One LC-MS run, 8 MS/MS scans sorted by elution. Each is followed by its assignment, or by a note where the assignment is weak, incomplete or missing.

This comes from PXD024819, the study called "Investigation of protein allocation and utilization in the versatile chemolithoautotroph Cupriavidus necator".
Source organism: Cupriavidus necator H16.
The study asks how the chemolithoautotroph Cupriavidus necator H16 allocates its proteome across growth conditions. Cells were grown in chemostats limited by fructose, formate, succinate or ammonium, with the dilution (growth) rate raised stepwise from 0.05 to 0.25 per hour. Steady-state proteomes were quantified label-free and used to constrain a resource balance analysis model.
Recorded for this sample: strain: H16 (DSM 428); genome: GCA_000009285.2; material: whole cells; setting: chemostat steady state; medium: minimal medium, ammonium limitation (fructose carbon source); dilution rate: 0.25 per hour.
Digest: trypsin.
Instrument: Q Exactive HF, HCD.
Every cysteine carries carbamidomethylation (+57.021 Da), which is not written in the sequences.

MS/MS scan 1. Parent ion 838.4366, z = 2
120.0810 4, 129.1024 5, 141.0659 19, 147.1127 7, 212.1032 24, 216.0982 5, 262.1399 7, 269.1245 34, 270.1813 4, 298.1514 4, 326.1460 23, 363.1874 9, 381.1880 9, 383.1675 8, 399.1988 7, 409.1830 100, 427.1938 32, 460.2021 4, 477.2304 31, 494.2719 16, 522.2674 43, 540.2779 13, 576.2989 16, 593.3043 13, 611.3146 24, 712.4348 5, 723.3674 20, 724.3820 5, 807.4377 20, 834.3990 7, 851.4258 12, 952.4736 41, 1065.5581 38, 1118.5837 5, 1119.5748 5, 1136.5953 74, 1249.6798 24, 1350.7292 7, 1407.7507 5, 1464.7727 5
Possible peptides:
#1 [+26.0157]-GGAGGTIALTQFVNTDK | very likely, 85%
#2 other | long shot, 15%
Modified residues: an acetaldehyde adduct on the N-terminus | Taxon: Cupriavidus necator
Annotation: 147.1127 y1+ | 262.1399 y2+ | 363.1874 y3+ | 477.2304 y4+ | 576.2989 y5+ | 723.3674 y6+ | 851.4258 y7+ | 952.4736 y8+ | 1065.5581 y9+ | 1136.5953 y10+ | 1249.6798 y11+ | 1350.7292 y12+ | 1407.7507 y13+ | 1464.7727 y14+ | 141.0659 b2+ | 212.1032 b3+ | 269.1245 b4+ | 326.1460 b5+ | 427.1938 b6+ | 540.2779 b7+ | 611.3146 b8+ | 129.1024 y1-H2O+ | 460.2021 y4-NH3+ | 834.3990 y7-NH3+ | 1118.5837 y10-H2O+ | 1119.5748 y10-NH3+ | 724.3820 y14-NH3++ | 409.1830 b6-H2O+ | 522.2674 b7-H2O+ | 593.3043 b8-H2O+ | 807.4377 b10-H2O+ | 298.1514 a5+ | 399.1988 a6+ | 216.0982 internal NT | 120.0810 imm(F)

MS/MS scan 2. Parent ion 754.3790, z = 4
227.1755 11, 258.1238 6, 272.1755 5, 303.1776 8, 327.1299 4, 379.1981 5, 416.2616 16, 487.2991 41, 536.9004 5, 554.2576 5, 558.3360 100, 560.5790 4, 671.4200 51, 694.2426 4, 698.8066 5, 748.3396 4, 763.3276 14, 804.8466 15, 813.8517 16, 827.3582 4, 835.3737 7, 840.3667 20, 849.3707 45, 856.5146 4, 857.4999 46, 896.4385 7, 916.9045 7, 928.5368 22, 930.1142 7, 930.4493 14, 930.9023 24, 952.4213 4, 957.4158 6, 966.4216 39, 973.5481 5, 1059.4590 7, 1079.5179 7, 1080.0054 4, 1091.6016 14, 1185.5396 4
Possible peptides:
#1 LIPNN[+0.9840]QVWRPCDGAETAYAWLAALQR | toss-up, 40%
#2 LIPN[+0.9840]NQVWRPCDGAETAYAWLAALQR | toss-up, 40%
#3 other | long shot, 20%
The peaks do not settle the modification site.
Annotation (best match): 303.1776 y2+ | 416.2616 y3+ | 487.2991 y4+ | 558.3360 y5+ | 671.4200 y6+ | 857.4999 y7+ | 928.5368 y8+ | 1091.6016 y9+ | 930.1142 y24+++ | 227.1755 b2+ | 258.1238 internal AW | 327.1299 internal PNN[+0.9840] | 554.2576 internal PNN[+0.9840]QV | 930.4493 y24+++ iso1

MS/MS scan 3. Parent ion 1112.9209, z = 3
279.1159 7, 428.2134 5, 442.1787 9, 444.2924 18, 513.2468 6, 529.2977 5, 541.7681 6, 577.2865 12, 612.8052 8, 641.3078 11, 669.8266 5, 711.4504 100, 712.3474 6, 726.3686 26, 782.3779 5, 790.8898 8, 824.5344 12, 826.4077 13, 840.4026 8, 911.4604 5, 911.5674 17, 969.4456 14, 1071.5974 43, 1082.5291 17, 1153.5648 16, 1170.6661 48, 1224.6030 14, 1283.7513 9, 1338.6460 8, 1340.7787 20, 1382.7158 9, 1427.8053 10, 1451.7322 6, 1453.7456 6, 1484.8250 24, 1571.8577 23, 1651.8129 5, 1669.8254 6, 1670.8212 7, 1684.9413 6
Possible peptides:
#1 PVMNAQAQELAANLEALSGSGIVCSLPGLGLVR via the M+1 peak | near certain, 99%
Modified residues: only the fixed ones | Chemical formula: C143H243N41O46S2 | Taxon: Cupriavidus necator
Annotation: 444.2924 y4+ | 711.4504 y7+ | 824.5344 y8+ | 911.5674 y9+ | 1071.5974 y10+ | 1170.6661 y11+ | 1283.7513 y12+ | 1340.7787 y13+ | 1427.8053 y14+ | 1484.8250 y15+ | 1571.8577 y16+ | 1684.9413 y17+ | 513.2468 b5+ | 641.3078 b6+ | 712.3474 b7+ | 840.4026 b8+ | 969.4456 b9+ | 1082.5291 b10+ | 1153.5648 b11+ | 1224.6030 b12+ | 1338.6460 b13+ | 1451.7322 b14+ | 1651.8129 b16+ | 428.2134 internal ANLE

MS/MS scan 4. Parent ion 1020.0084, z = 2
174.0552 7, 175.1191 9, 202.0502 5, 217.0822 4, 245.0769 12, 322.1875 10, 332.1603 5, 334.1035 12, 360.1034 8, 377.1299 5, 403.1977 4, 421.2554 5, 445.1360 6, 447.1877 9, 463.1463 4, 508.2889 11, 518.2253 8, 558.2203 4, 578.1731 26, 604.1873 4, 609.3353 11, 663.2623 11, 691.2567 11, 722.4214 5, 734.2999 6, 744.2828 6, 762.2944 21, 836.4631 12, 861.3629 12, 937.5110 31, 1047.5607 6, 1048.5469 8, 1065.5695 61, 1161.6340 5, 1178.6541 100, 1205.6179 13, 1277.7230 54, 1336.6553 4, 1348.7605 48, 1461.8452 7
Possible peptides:
#1 DEDW[+31.9898]LAVIQTNLTSVFR | very likely, 90%
Modified residues: dioxidation on W4 | Chemical formula: C90H139N23O31 | Taxon: Cupriavidus necator
Annotation: 175.1191 y1+ | 322.1875 y2+ | 421.2554 y3+ | 508.2889 y4+ | 609.3353 y5+ | 722.4214 y6+ | 836.4631 y7+ | 937.5110 y8+ | 1065.5695 y9+ | 1178.6541 y10+ | 1277.7230 y11+ | 1348.7605 y12+ | 1461.8452 y13+ | 245.0769 b2+ | 360.1034 b3+ | 578.1731 b4+ | 691.2567 b5+ | 762.2944 b6+ | 861.3629 b7+ | 1047.5607 y9-H2O+ | 1048.5469 y9-NH3+ | 1161.6340 y10-NH3+ | 744.2828 b6-H2O+ | 217.0822 a2+ | 663.2623 a5+ | 734.2999 a6+ | 332.1603 internal W[+31.9898]L | 334.1035 internal DW[+31.9898] | 403.1977 internal W[+31.9898]LA | 445.1360 internal EDW[+31.9898]-H2O | 447.1877 internal DW[+31.9898]L | 463.1463 internal EDW[+31.9898] | 518.2253 internal DW[+31.9898]LA

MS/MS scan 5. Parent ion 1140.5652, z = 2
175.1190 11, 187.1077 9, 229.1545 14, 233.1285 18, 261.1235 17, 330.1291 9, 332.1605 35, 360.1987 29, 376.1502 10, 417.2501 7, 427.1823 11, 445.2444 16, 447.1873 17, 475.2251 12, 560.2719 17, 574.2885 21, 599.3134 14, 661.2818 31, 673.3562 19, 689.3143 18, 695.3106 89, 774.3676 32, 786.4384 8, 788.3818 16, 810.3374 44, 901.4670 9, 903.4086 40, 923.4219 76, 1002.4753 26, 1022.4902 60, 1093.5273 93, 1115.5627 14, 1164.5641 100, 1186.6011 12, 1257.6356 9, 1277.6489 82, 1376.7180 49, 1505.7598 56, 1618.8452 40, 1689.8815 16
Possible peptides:
#1 DVDPYALEVLAAVLN[+0.9840]GYDNAR via the M+1 peak | very likely, 90%
Modified residues: deamidation on N15 | Chemical formula: C101H155N25O35 | Taxon: Cupriavidus necator
Annotation: 175.1190 y1+ | 360.1987 y3+ | 475.2251 y4+ | 695.3106 y6+ | 810.3374 y7+ | 923.4219 y8+ | 1022.4902 y9+ | 1093.5273 y10+ | 1164.5641 y11+ | 1277.6489 y12+ | 1376.7180 y13+ | 1505.7598 y14+ | 1618.8452 y15+ | 1689.8815 y16+ | 330.1291 b3+ | 427.1823 b4+ | 661.2818 b6+ | 774.3676 b7+ | 903.4086 b8+ | 1002.4753 b9+ | 1115.5627 b10+ | 1186.6011 b11+ | 1257.6356 b12+ | 187.1077 a2+ | 233.1285 internal PY-CO | 261.1235 internal PY | 332.1605 internal PYA | 376.1502 internal DPY | 445.2444 internal PYAL | 447.1873 internal DPYA | 574.2885 internal PYALE | 673.3562 internal PYALEV

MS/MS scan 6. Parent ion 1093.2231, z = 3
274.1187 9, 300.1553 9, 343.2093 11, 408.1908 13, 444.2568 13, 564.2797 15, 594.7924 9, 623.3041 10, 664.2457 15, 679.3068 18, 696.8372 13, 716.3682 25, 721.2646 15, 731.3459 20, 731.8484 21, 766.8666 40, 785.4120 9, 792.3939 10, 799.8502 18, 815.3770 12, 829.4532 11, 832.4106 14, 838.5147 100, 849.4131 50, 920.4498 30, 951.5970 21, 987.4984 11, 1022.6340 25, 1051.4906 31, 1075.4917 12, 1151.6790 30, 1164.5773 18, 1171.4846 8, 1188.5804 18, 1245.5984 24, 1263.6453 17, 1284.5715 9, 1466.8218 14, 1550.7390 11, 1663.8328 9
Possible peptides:
#1 TPALSPN[+0.9840]FSPLFQEAWLLSSM[+15.9949]LLGEQQVR via the M+1 peak | toss-up, 45%
#2 TPALSPNFSPLFQ[+0.9840]EAWLLSSM[+15.9949]LLGEQQVR via the M+1 peak | long shot, 10%
#3 other | toss-up, 45%
Annotation (best match): 716.3682 y6+ | 829.4532 y7+ | 1263.6453 y11+ | 623.3041 y11-H2O++

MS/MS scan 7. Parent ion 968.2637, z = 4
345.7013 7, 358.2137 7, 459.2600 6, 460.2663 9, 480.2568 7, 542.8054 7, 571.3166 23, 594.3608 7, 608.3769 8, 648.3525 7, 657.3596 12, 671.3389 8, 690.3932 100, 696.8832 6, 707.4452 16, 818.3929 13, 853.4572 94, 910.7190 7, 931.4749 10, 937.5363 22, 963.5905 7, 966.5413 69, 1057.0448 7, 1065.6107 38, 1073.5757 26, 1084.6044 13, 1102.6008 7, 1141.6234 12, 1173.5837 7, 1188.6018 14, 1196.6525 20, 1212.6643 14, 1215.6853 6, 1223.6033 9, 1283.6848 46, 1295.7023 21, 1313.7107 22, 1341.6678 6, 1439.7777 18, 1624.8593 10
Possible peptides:
#1 VPVLANITEFGATPLFTTEELGGAGVSMVLYPLSAFR via the M+2 peak | very likely, 90%
Modified residues: none | Chemical formula: C179H279N41O52S | Taxon: Cupriavidus necator
Annotation: 480.2568 y4+ | 690.3932 y6+ | 345.7013 y6++ | 853.4572 y7+ | 966.5413 y8+ | 1065.6107 y9+ | 1196.6525 y10+ | 1283.6848 y11+ | 1439.7777 y13+ | 1624.8593 y16+ | 594.3608 b6+ | 707.4452 b7+ | 937.5363 b9+ | 1084.6044 b10+ | 1141.6234 b11+ | 1212.6643 b12+ | 1313.7107 b13+ | 1295.7023 b13-H2O+ | 358.2137 internal PLF | 459.2600 internal TPLF | 608.3769 internal PVLANI

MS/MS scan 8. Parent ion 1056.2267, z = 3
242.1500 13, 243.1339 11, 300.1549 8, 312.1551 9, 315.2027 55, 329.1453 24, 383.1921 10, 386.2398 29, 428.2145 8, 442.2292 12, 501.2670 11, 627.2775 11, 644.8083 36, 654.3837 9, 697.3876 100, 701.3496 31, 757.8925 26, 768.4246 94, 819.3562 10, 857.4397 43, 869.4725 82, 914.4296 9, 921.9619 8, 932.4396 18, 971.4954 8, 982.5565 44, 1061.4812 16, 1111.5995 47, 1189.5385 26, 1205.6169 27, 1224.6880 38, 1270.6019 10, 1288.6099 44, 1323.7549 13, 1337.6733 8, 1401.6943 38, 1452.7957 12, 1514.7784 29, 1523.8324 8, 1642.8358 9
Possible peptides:
#1 M[+15.9949]GTGVEDLLEQVLLQAEVLELTAPVDAPAK via the M+1 peak | near certain, 99%
Modified residues: oxidation on M1 | Chemical formula: C139H233N33O48S | Taxon: Cupriavidus necator
Annotation: 315.2027 y3+ | 386.2398 y4+ | 501.2670 y5+ | 697.3876 y7+ | 768.4246 y8+ | 869.4725 y9+ | 982.5565 y10+ | 1111.5995 y11+ | 1224.6880 y12+ | 1323.7549 y13+ | 1452.7957 y14+ | 1523.8324 y15+ | 819.3562 b8+ | 932.4396 b9+ | 1061.4812 b10+ | 1189.5385 b11+ | 1288.6099 b12+ | 1401.6943 b13+ | 1514.7784 b14+ | 1642.8358 b15+ | 914.4296 b9-H2O+ | 1270.6019 b12-H2O+ | 242.1500 internal LQ | 243.1339 internal LE | 300.1549 internal AEV | 312.1551 internal PVD | 329.1453 internal QAE | 383.1921 internal APVD | 428.2145 internal QAEV | 442.2292 internal LQAE